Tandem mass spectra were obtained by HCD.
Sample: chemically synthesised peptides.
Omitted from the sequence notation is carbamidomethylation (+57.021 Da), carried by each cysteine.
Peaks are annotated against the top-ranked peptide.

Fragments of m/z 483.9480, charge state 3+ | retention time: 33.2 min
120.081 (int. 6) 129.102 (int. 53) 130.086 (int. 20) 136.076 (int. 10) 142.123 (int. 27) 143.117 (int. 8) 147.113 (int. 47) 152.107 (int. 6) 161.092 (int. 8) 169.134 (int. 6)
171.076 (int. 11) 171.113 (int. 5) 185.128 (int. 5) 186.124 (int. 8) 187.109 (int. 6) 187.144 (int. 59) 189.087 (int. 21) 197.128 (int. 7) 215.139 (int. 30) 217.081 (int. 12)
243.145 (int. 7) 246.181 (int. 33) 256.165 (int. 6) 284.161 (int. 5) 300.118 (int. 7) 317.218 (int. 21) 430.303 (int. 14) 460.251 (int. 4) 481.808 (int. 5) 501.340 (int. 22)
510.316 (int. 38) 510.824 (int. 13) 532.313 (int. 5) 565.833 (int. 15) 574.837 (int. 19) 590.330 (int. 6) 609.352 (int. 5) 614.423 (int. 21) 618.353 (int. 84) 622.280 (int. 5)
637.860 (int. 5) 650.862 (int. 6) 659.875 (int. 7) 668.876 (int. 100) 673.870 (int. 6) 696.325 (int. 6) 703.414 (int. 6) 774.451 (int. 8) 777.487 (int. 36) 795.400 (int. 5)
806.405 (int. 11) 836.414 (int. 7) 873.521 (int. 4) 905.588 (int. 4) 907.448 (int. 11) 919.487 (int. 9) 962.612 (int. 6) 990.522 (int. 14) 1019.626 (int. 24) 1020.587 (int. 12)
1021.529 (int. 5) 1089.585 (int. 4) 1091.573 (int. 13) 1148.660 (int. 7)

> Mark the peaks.
y1	147.113
y2	246.181
y3	317.218
y4	430.303
y5	501.340
y6	614.423
y7	777.487
y8	905.588
y9	962.612
y9++	481.808
y10	1019.626
y10++	510.316
y11	1148.660
y11++	574.837
y12++	618.353
y13++	668.876
b2	215.139
b8	836.414
y1-H2O	129.102
y1-NH3	130.086
y11-H2O++	565.833
y12-H2O++	609.352
y13-H2O++	659.875
b2-H2O	197.128
b3-H2O	284.161
a2	187.144
int AV-CO	143.117
int TS-CO	161.092
int TS-H2O	171.076
int AV	171.113
int LA	185.128
int GK	186.124
int TS	189.087
int SE	217.081
int GGK	243.145
int ALA	256.165
imm. Y	136.076

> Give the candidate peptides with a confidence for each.
ITSEGGKYLALAVK 0.99

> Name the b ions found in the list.
b2 and b8.

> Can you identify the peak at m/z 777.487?
m/z 777.487 represents y7, namely the last 7 residues (YLALAVK), charge 1+.